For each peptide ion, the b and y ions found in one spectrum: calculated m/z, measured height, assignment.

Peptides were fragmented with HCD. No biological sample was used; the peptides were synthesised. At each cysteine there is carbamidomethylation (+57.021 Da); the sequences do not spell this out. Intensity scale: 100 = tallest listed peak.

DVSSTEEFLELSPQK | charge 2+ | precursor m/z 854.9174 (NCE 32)
147.1128; 10 [y1+]
215.1026; 53 [b2+]
275.1714; 7 [y2+]
302.1347; 16 [b3+]
372.2242; 100 [y3+]
459.2562; 77 [y4+]
572.3402; 24 [y5+]
619.2570; 3 [b6+]
701.3828; 37 [y6+]
748.2996; 5 [b7+]
814.4669; 32 [y7+]
895.3680; 6 [b8+]
961.5353; 35 [y8+]
1090.5779; 32 [y9+]
1137.4946; 3 [b10+]
1219.6205; 25 [y10+]
1320.6682; 20 [y11+]
1407.7002; 14 [y12+]
1494.7322; 22 [y13+]

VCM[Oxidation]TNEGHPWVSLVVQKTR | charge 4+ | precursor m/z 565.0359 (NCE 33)
175.1190; 14 [y1+]
260.1064; 44 [b2+]
266.6637; 2 [y4++]
276.1666; 16 [y2+]
316.1979; 20 [y5++]
365.7321; 15 [y6++]
404.2616; 38 [y3+]
407.1418; 5 [b3+]
422.2742; 3 [y7++]
438.2627; 35 [y11+++]
465.7902; 8 [y8++]
473.1813; 2 [b8++]
502.9562; 5 [y13+++]
515.3244; 15 [y9++]
532.3202; 84 [y4+]
545.9704; 3 [y14+++]
583.9847; 9 [y15+++]
608.3641; 9 [y10++]
614.7473; 11 [b10++]
617.6672; 23 [y16+++]
631.3886; 100 [y5+]
656.8904; 77 [y11++]
664.2816; 5 [b11++]
666.6790; 14 [y17+++]
707.7975; 6 [b12++]
720.0226; 19 [y18+++]
725.4199; 4 [y12++]
730.4570; 42 [y6+]
753.9306; 12 [y13++]
764.3396; 8 [b13++]
818.4519; 9 [y14++]
843.5411; 15 [y7+]
875.4734; 20 [y15++]
925.9972; 26 [y16++]
930.5731; 45 [y8+]
945.3553; 4 [b8+]
999.5149; 3 [y17++]
1029.6415; 22 [y9+]
1215.7208; 5 [y10+]
1312.7736; 18 [y11+]

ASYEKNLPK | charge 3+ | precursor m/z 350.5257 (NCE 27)
147.1128; 19 [y1+]
159.0764; 17 [b2+]
244.1656; 69 [y2+]
300.1974; 3 [y5++]
357.2496; 11 [y3+]
364.7187; 10 [y6++]
446.2504; 64 [y7++]
471.2926; 17 [y4+]
489.7664; 100 [y8++]
599.3875; 41 [y5+]
693.3203; 4 [b6+]
728.4301; 64 [y6+]
891.4935; 2 [y7+]

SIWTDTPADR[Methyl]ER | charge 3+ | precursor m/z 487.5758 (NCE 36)
175.1190; 19 [y1+]
201.1234; 12 [b2+]
237.6428; 17 [y3++]
295.1562; 1 [y4++]
304.1616; 4 [y2+]
330.6748; 1 [y5++]
379.2012; 23 [y6++]
429.7250; 100 [y7++]
474.2783; 11 [y3+]
487.2385; 24 [y8++]
537.7623; 37 [y9++]
630.8020; 56 [y10++]
757.3951; 5 [y6+]

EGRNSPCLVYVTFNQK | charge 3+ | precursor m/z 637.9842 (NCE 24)
321.1537; 1 [b6++]
368.7030; 1 [y6++]
389.2143; 6 [y3+]
401.1690; 14 [b7++]
450.2347; 13 [y7++]
457.7111; 51 [b8++]
499.7689; 2 [y8++]
507.2453; 47 [b9++]
536.2827; 15 [y4+]
544.2474; 3 [b5+]
588.7770; 23 [b10++]
637.3304; 64 [y5+]
684.8527; 3 [y11++]
688.8350; 5 [b12++]
736.3988; 50 [y6+]
801.3308; 14 [b7+]
883.4200; 2 [b15++]
899.4622; 100 [y7+]
914.4149; 32 [b8+]
998.5306; 23 [y8+]
1013.4833; 28 [b9+]
1111.6146; 4 [y9+]
1176.5466; 6 [b10+]